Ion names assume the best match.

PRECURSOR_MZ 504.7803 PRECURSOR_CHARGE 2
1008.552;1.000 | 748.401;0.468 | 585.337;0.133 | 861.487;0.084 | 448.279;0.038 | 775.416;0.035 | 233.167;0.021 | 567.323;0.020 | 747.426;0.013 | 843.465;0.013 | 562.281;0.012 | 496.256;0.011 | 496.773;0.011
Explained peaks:
y3 448.279
y4 585.337
y5 748.401
y6 861.487
b5 775.416
y4-18 567.323
a2 233.167
a5 747.426
parent 1008.552
Assignment: FLYHK[hydroxyisobutyryl]SK
ID confidence: probable, 90%
Calculated monoisotopic mass: 1007.5440 Da
Cleavages seen: 5 of 6
Taxon: Mus musculus

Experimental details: The sample under study is from Mus musculus. Sample details: material: kidney. Protease for the digest: trypsin. Which instrument? timsTOF Pro. The peak lists were processed by MaxQuant, which moves fragments of known charge to their 1+ m/z.